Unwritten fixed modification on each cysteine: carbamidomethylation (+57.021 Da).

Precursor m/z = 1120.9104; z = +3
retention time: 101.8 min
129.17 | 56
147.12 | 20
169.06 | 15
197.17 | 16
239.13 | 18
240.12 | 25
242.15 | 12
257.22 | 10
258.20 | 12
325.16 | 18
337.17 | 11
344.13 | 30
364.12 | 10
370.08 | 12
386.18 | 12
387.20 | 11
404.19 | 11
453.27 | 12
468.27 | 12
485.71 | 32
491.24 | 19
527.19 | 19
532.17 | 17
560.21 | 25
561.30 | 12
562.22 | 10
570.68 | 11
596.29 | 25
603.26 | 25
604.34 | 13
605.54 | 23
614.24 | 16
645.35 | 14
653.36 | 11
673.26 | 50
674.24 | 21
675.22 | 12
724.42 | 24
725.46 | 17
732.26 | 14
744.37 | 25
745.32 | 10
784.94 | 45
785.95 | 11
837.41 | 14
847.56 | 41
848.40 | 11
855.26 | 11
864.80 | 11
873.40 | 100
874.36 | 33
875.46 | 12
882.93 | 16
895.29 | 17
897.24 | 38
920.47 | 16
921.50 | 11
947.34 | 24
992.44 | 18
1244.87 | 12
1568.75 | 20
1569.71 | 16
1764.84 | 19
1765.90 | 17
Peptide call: KN(+0.98)GSTAIAEPVASLQKPVPVFGCIYEAQQEK - strong, 90%
Modifications: deamidation on N2 | Calculated monoisotopic mass: 3359.7071 Da | Share of listed intensity explained: 64% | Cleavages seen: 17 of 30 | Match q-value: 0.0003
Fragment assignments: 129.17 = y1-H2O | 147.12 = y1 | 337.17 = b7++ | 370.08 = b4-H2O | 386.18 = y3-H2O | 404.19 = y3 | 485.71 = b10++ | 532.17 = y4 | 560.21 = b6 | 561.30 = b6 isotope | 570.68 = b12++ | 603.26 = y5 | 604.34 = y5 isotope | 614.24 = b13++ | 645.35 = a7 | 673.26 = b7 | 674.24 = b7 isotope | 732.26 = y6 | 744.37 = b8 | 745.32 = b8 isotope | 784.94 = y13++ | 847.56 = b17++ | 873.40 = b9 | 874.36 = b9 isotope | 882.93 = y15++ | 895.29 = y7 | 897.24 = b18++ | 920.47 = b26+++ | 947.34 = y16++ | 1244.87 = y22++ | 1568.75 = y13 | 1569.71 = y13 isotope | 1764.84 = y15 | 1765.90 = y15 isotope

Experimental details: Organism(s): Mus musculus. Sample conditions: material: foetal testis; time: embryonic day 16.5; genotype: Spocd1 HA-tagged (Spocd1HA/+); treatment: benzonase; extract: anti-HA immunoprecipitation. The proteins were cleaved with trypsin. Recorded with HCD fragmentation (instrument: Orbitrap Fusion Lumos). Fragment tolerance: 0.5 m/z.